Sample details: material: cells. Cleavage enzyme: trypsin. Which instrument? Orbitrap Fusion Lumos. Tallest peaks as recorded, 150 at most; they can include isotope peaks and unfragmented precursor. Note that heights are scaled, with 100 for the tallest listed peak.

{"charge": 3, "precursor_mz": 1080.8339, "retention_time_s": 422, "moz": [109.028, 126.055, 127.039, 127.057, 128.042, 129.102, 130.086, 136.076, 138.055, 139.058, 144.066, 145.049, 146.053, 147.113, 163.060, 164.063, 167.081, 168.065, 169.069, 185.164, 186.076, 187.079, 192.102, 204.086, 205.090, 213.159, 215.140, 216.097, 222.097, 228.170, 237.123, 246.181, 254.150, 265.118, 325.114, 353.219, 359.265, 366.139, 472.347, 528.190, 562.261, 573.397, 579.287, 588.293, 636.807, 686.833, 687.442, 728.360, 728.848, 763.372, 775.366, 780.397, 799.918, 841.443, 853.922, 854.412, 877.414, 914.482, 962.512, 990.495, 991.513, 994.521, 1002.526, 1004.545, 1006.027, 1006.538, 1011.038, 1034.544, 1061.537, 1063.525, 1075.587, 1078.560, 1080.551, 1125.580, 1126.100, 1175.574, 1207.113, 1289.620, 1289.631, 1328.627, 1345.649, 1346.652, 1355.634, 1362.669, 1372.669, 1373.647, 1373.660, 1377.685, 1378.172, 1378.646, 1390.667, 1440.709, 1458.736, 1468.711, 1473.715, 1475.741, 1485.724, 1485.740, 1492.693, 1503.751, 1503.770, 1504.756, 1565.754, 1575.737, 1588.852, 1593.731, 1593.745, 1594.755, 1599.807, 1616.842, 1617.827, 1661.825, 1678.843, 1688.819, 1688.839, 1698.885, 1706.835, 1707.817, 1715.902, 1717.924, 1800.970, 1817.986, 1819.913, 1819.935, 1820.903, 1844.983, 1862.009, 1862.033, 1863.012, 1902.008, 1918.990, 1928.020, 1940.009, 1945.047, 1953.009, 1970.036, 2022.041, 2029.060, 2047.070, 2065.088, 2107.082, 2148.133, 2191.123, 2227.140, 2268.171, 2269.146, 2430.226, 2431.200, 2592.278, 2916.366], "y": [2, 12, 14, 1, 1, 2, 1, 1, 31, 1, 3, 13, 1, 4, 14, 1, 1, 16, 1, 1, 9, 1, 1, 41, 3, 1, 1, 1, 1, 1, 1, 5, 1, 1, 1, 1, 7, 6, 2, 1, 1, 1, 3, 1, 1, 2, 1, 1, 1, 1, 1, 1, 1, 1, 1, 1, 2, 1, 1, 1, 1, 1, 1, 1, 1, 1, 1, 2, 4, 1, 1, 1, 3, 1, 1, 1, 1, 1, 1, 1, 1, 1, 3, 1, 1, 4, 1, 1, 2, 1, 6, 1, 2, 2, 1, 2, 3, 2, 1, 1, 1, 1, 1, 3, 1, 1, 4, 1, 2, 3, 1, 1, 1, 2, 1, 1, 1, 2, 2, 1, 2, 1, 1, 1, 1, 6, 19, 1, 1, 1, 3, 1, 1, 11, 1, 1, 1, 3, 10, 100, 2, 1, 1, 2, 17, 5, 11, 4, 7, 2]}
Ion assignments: 147.113 is y1 +K, 246.181 is y2 +V, 359.265 is y3 +L, 472.347 is y4 +I, 579.287 is b5, 877.414 is b8 +PSN, 990.495 is b9 +L, 1061.537 is b10 +A, 1175.574 is b11 +N, 1289.620 is b12 +N, 1390.667 is b13 +T, 1503.751 is b14 +I, 1616.842 is b15 +L, 1715.902 is b16 +V, 129.102 is y1-H2O, 130.086 is y1-NH3, 228.170 is y2-H2O, 1373.647 is b13-NH3, 686.833 is b13-H2O 2+, 1485.740 is b14-H2O, 1599.807 is b15-NH3, 1698.885 is b16-NH3, 1362.669 is a13, 138.055 is HexNAc fragment oxonium, 144.066 is HexNAc fragment oxonium, 168.065 is HexNAc-2H2O oxonium, 186.076 is HexNAc-H2O oxonium, 204.086 is HexNAc oxonium, 366.139 is HexHexNAc oxonium, 1862.009 is Y0, 2065.088 is Y1, 2268.171 is Y2, 2430.226 is Y3, 2592.278 is Y4, 185.164 is internal LV-CO, 213.159 is internal LV, 215.140 is internal TI, 216.097 is internal NT, 139.058 is HexNAc fragment oxonium isotope, 169.069 is HexNAc-2H2O oxonium isotope, 187.079 is HexNAc-H2O oxonium isotope, 205.090 is HexNAc oxonium isotope, 1504.756 is b14 isotope, 1863.012 is Y0 isotope
Peptide call: YTGTRPSNLAN[Glycan:HexNAc2Hex6]NTILVK
Match confidence: 90%
Modifications: an N-glycan of composition HexNAc2Hex6 on N11; Chemical formula: C133H222N26O66; Theoretical neutral mass: 3239.4815 Da; Precursor mass error: -0.5 ppm; Backbone bonds with an ion: 10 of 16; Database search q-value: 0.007